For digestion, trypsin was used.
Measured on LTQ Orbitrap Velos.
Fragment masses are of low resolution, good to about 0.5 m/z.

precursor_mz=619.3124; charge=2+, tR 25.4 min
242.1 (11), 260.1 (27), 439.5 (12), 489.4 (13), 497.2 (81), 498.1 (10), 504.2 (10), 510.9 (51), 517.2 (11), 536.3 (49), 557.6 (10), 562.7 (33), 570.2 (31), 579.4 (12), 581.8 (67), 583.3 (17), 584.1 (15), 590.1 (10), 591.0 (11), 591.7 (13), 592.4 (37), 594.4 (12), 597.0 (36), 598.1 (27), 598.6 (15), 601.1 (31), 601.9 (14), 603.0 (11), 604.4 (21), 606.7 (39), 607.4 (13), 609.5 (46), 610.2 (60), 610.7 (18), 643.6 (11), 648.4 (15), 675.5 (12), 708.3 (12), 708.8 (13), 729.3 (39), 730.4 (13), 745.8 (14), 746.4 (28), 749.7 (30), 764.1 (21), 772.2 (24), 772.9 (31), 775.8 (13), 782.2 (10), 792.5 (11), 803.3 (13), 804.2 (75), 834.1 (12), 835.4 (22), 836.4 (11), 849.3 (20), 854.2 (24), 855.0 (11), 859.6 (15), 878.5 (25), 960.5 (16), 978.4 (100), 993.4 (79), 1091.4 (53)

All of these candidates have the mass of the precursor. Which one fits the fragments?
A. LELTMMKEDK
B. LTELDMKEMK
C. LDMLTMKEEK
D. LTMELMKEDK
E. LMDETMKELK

Chosen: E (LMDETMKELK). Looking at matched b and y ions, we get 3 for A, 3 for B, 4 for C, 2 for D and 14 for E.

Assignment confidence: firm
Ion assignments: y2-H2O = 242.1, y2 = 260.1, y8++ = 497.2, y4 = 517.2, y9++ = 562.7, b5 = 590.1, parent-H2O++ = 610.2, y5 = 648.4, b7 = 849.3, y7 = 878.5, b8-H2O = 960.5, b8 = 978.4, y8 = 993.4, b9 = 1091.4